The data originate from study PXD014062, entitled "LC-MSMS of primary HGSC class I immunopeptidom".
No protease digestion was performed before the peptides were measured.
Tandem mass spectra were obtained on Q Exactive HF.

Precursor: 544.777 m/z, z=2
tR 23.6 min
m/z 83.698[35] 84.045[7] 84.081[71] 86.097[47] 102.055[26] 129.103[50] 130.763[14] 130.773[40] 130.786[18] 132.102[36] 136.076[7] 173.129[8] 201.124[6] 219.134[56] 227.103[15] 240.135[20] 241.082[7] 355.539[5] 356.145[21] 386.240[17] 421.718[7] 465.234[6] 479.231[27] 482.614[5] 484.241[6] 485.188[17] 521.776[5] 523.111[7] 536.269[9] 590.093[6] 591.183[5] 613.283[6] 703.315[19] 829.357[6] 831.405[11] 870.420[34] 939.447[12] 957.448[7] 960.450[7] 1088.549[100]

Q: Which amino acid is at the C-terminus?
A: The residue is leucine or isoleucine (L/I).

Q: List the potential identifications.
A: KEKPEEESL
Posterior probability: 99%

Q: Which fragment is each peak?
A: Imm-E-H2O at 84.045, Imm-K-NH3 at 84.081, Imm-L/I at 86.097, Imm-E at 102.055, y1+ at 132.102, y2-H2O+ at 201.124, y2+ at 219.134, b2-H2O+ at 240.135, int. PEE at 356.145, b3+ at 386.240, b8++ at 479.231, int. EKPE at 484.241, int. PEEE at 485.188, parent-NH3++ at 536.269, y6+ at 703.315, y7+ at 831.405, b7+ at 870.420, b8-H2O+ at 939.447, b8+ at 957.448, y8+ at 960.450, parent+ at 1088.549